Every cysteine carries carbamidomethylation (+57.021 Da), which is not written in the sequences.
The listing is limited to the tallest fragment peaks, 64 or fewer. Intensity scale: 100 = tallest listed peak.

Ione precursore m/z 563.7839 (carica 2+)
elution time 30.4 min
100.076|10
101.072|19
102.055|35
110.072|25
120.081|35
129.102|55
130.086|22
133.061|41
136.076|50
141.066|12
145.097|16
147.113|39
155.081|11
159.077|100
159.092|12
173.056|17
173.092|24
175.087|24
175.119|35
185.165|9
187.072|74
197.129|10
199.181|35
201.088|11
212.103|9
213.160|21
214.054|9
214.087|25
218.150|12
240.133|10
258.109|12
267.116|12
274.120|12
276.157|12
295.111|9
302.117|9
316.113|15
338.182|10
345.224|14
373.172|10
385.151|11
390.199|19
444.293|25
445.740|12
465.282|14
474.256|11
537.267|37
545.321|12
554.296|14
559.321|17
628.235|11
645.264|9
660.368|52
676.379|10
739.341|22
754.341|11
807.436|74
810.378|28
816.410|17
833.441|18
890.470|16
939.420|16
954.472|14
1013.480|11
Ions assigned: 175.12 -> y1 +R, 345.22 -> y3 +AV, 444.29 -> y4 +V, 559.32 -> y5 +D, 660.37 -> y6 +T, 807.44 -> y7 +F, 954.47 -> y8 +M(ox), 173.09 -> b2 +AT, 890.47 -> y8-CH4SO, 155.08 -> b2-H2O, 302.12 -> b3-H2O, 145.10 -> a2, 120.08 -> immonium F
Top candidate: ATM(ox)FTDVAVR (prob. 99%)
Calculated monoisotopic mass: 1125.5488 Da
Precursor error: +3.9 ppm
Bond coverage: 7 of 9
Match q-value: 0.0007
Protein: Long-chain-fatty-acid--CoA ligase FadD13 (fadD13, P9WQ37)
Taxon: Mycobacterium tuberculosis
Precursor neutral mass: 1125.553 Da

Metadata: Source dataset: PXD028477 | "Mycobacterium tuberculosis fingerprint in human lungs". Organisms in this study: Homo sapiens and Mycobacterium tuberculosis H37Rv. The sample: material: exhaled breath condensate; extract: total protein, trypsin digest. Proteins were cut into peptides with trypsin. The instrument was Q Exactive HF-X.